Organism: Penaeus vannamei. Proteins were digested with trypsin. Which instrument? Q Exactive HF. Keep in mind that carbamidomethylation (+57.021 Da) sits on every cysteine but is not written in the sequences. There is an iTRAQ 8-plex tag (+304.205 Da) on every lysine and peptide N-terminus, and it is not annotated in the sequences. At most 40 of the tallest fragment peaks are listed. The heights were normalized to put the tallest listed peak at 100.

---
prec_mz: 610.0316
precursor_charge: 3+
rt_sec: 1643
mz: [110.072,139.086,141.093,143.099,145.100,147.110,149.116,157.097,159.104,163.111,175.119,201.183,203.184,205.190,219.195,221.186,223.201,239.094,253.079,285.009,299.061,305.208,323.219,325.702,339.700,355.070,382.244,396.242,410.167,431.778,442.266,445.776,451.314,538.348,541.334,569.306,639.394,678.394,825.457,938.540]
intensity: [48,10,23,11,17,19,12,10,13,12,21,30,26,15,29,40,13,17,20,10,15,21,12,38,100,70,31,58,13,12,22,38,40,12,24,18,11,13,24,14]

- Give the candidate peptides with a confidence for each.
  HVHIVIGETSK
Match confidence: firm

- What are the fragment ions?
  451.314 y1+ | 538.348 y2+ | 639.394 y3+ | 825.457 y5+ | 938.540 y6+ | 442.266 b1+ | 541.334 b2+ | 678.394 b3+ | 339.700 b3++ | 396.242 b4++ | 445.776 b5++ | 110.072 imm(H) | 305.208 cleaved tag